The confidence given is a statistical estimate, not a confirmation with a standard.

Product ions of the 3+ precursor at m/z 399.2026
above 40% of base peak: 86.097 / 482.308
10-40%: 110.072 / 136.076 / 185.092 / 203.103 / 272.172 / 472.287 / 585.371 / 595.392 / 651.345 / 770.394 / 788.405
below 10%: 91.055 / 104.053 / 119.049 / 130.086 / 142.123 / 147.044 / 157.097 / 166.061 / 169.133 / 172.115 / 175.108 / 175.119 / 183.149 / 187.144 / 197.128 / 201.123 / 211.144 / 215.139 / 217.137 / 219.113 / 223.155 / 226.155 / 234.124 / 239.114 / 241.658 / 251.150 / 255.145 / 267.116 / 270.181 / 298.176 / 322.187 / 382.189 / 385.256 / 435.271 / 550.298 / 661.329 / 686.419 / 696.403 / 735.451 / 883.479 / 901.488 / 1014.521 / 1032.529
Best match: YMIHTDLFR
Certainty: 0.99
Elemental formula: C55H82N14O14S | Calculated monoisotopic mass: 1194.5856 Da | Matched intensity: 37% | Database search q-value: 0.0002 | Precursor neutral mass: 1194.586 Da
Assigned peaks: 86.097 -> imm(L/I), 104.053 -> imm(M), 110.072 -> imm(H), 136.076 -> imm(Y), 175.119 -> y1, 267.116 -> a2, 322.187 -> y2, 382.189 -> int(MIH), 435.271 -> y3, 550.298 -> y4, 651.345 -> y5, 770.394 -> y6-H2O, 788.405 -> y6, 883.479 -> y7-H2O, 901.488 -> y7, 1014.521 -> y8-H2O, 1032.529 -> y8

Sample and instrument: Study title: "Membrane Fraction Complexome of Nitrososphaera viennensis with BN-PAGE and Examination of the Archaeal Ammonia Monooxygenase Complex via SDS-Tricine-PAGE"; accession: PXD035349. Sampled organism(s): Nitrososphaera viennensis EN76. The sample: strain: EN76; material: membrane fraction; medium: freshwater medium with ammonium chloride and pyruvate; setting: continuous bioreactor culture; extract: n-dodecyl-beta-D-maltoside solubilised membrane proteins, gel bands. The protein sample was treated with trypsin for digestion. Measured on Q Exactive HF. Note that fragments of known charge are reported as if singly charged.